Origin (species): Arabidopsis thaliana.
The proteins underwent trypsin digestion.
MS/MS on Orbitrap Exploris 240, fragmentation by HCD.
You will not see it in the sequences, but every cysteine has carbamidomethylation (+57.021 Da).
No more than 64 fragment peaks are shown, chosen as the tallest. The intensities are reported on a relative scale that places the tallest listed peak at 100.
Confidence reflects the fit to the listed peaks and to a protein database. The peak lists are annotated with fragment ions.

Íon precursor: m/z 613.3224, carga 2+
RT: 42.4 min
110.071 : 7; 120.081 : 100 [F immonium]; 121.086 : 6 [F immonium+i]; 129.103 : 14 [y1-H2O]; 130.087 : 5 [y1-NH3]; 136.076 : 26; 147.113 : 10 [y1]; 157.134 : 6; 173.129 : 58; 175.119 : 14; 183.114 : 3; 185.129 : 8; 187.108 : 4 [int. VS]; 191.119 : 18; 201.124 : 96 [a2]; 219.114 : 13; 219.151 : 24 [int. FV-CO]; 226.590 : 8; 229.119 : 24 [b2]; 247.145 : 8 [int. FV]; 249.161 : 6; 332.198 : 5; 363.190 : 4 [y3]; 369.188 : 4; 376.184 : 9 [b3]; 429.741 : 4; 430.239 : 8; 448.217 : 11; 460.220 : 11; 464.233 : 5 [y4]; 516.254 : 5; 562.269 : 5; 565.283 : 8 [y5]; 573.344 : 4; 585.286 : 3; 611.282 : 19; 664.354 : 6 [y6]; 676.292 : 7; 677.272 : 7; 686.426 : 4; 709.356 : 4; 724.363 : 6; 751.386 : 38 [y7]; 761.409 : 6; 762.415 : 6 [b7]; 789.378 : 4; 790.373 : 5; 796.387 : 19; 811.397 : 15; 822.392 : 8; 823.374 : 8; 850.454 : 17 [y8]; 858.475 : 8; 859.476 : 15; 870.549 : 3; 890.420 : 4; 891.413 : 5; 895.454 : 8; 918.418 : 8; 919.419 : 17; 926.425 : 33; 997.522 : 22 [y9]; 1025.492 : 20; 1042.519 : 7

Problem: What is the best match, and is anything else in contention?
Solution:
#1 DIFVSVTTSEK | 0.99
Further peaks fit a co-eluting peptide: SLVDSLYGTDR, 2+, precursor 613.31. Ions: 175.119 y1; 448.217 y4; 611.282 y5; 724.363 y6; 811.397 y7; 926.425 y8; 1025.492 y9